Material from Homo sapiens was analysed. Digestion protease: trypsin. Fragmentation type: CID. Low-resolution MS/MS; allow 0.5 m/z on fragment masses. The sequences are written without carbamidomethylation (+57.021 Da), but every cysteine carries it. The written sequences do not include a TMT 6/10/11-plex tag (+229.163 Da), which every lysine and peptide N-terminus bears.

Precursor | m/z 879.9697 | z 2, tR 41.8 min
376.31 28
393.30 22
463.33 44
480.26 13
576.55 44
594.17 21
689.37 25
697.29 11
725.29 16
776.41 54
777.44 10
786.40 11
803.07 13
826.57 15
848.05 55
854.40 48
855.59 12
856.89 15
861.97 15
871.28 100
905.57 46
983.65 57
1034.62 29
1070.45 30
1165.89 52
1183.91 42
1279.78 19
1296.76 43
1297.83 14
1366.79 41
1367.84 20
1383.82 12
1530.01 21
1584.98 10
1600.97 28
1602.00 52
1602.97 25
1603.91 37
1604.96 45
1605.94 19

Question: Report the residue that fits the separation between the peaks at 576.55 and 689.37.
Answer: Gap of 112.82 observed, consistent with residue mass 113.08 for leucine or isoleucine (L/I).

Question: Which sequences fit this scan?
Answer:
1. YSNMEESLLSK (99%)

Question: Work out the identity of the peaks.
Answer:
mz,ion
871.28,p-H2O(2+)
983.65,b6
776.41,y5
1165.89,y8
854.40,b5
905.57,y6
576.55,y3
463.33,y2
1296.76,b9
1366.79,y10
1070.45,b7
1034.62,y7
376.31,y1
689.37,y4
393.30,b1
594.17,b3
1367.84,y10 isotope
1279.78,y9
725.29,b4
1297.83,b9 isotope
480.26,b2
1383.82,b10
855.59,b5 isotope
697.29,a4
777.44,y5 isotope